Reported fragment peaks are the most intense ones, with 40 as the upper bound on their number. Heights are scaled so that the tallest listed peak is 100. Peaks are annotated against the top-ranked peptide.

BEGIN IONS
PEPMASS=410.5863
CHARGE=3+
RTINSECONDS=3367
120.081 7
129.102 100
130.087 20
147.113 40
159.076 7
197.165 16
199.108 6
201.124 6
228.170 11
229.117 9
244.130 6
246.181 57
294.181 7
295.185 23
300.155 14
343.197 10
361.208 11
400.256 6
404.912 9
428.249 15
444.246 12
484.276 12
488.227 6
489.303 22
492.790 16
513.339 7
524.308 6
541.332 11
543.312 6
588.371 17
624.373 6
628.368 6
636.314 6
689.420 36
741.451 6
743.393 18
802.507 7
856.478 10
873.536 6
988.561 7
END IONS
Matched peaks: 129.102 -> y1-H2O+, 130.087 -> y1-NH3+, 147.113 -> y1+, 201.124 -> int. TV, 228.170 -> y2-H2O+, 229.117 -> int. ID, 244.130 -> int. KD, 246.181 -> y2+, 300.155 -> int. IDA, 343.197 -> y3-H2O+, 361.208 -> y3+, 400.256 -> a4+, 404.912 -> precursor-NH3+++, 428.249 -> b4+, 444.246 -> int. TVKD, 484.276 -> b9-NH3++, 489.303 -> y4+, 492.790 -> b9++, 513.339 -> a5+, 524.308 -> b5-NH3+, 541.332 -> b5+, 588.371 -> y5+, 624.373 -> b6-H2O+, 689.420 -> y6+, 741.451 -> b7+, 802.507 -> y7+, 873.536 -> y8+, 988.561 -> y9+
Putative peptide: KIDAITVKDVK - high
Calculated mass: 1228.7391 Da; Share of listed intensity explained: 80%; Bond coverage: 9 of 10; Protein match: Cytochrome b-c1 complex subunit 1, mitochondrial (COR1, P07256); Measured neutral mass: 1228.737 Da; Residues the ladder does not order: K1-I2

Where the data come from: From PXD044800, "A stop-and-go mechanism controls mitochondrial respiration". The sample was obtained from Saccharomyces cerevisiae. The sample: material: mitochondria. enzyme=trypsin. Spectra from Orbitrap Exploris 480.